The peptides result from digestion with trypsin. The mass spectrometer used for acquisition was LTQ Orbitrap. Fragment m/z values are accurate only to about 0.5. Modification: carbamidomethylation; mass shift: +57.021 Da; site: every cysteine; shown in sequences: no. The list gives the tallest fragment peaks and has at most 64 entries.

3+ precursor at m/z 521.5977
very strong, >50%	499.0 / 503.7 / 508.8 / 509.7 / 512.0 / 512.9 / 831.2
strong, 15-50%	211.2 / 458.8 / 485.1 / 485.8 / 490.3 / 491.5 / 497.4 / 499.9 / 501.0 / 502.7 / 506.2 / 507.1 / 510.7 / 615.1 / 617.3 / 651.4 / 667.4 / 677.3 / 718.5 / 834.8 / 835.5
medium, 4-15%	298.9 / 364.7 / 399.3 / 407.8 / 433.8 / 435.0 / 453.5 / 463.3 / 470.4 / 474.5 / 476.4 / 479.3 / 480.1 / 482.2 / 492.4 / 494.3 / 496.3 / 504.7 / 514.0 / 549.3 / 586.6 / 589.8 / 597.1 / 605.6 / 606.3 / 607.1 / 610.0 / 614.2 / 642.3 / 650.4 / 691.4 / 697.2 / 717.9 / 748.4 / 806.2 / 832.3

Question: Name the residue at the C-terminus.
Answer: Lysine (K).

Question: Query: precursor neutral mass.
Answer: 1561.771 Da; that is (m/z − 1.00728) times 3.

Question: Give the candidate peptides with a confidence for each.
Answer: CTTDHISAAGPWLK[+6.0201] - 99%

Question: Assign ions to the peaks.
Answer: 364.7 is b6++, 399.3 is b7-H2O++, 479.3 is b9++, 549.3 is y4, 597.1 is b5-H2O, 606.3 is y5, 615.1 is b5, 651.4 is y12++, 677.3 is y6, 748.4 is y7, 835.5 is y8

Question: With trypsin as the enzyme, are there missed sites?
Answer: None.

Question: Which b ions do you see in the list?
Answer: b5, b6 and b9.